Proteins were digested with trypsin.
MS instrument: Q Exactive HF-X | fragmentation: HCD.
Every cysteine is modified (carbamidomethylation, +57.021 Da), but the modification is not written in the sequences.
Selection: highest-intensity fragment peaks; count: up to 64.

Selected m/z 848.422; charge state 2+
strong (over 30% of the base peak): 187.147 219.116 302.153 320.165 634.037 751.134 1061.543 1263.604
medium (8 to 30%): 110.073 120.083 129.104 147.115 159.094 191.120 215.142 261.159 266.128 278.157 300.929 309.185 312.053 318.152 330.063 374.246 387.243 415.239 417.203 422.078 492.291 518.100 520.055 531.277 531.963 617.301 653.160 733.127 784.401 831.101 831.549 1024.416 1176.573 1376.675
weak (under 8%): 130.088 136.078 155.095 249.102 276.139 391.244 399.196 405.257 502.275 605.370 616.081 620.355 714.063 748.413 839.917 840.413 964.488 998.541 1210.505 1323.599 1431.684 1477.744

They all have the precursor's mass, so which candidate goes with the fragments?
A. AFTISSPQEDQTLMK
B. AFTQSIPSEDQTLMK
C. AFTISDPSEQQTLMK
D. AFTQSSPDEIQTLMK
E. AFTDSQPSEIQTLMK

AFTISDPSEQQTLMK, option C. Ion types: b and y; matched: 11 for A, 9 for B, 14 for C, 9 for D and 9 for E.

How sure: probable
Annotation:
- y1, 147.12
- y2, 278.16
- y3, 391.24
- y4, 492.29
- y5, 620.36
- y6, 748.41
- y8, 964.49
- y9, 1061.54
- y9++, 531.28
- y10, 1176.57
- y11, 1263.60
- y13, 1477.74
- b2, 219.12
- b3, 320.17
- y1-H2O, 129.10
- y1-NH3, 130.09
- b3-H2O, 302.15
- b4-H2O, 415.24
- b5-H2O, 502.28
- b6-H2O, 617.30
- a2, 191.12
- precursor-NH3++, 839.92
- int(TI-CO), 187.15
- int(TI), 215.14
- int(TISD), 417.20
- immonium F, 120.08
- precursor-NH3++ 13C, 840.41